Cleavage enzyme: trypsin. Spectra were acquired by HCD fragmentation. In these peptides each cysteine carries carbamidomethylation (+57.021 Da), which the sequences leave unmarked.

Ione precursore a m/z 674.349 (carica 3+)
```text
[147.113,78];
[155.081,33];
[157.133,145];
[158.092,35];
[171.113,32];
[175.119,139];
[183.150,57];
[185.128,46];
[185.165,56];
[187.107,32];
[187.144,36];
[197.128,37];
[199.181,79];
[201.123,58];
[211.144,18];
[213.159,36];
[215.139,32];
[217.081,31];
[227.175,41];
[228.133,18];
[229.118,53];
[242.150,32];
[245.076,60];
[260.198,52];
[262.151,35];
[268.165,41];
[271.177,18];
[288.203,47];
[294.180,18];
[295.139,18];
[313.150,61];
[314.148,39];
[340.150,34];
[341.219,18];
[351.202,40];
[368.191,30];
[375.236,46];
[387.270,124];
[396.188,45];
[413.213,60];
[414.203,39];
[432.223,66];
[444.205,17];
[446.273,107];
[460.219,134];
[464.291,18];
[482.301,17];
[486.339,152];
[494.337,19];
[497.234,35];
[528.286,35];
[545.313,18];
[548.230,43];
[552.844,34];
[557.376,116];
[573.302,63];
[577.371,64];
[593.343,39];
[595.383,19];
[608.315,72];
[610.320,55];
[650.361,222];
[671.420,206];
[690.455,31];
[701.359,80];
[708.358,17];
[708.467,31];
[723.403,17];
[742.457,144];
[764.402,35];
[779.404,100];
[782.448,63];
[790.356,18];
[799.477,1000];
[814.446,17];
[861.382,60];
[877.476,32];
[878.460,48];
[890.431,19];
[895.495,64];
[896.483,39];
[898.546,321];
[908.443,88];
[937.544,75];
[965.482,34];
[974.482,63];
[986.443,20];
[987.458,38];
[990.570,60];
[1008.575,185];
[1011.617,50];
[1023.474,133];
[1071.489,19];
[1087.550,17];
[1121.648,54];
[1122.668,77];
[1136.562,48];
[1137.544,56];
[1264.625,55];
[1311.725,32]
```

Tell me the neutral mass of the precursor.
Using (m/z − 1.00728) × 3, the mass is 2020.025 Da.

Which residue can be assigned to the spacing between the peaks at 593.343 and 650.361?
Delta = 57.018; match: glycine (G) (residue mass 57.021).

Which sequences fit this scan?
1) AIPTNFIQIDEEGFALSR: high, 99%

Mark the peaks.
157.133,a2
158.092,y1-NH3
175.119,y1
185.128,b2
262.151,y2
375.236,y3
446.273,y4
593.343,y5
650.361,y6
779.404,y7
890.431,y8-H2O
908.443,y8
1023.474,y9
1136.562,y10
1264.625,y11
Apparently also in the isolation window: ILGPITIGDGALVGANAVVIR/3 at m/z 673.74, with b2 227.175, y2 288.203, y3 387.270, y4 486.339, b5 494.337, y5 557.376, b6 595.383, y6 671.420, b7 708.467, y7 742.457, y8 799.477, y9 898.546, b11 1008.575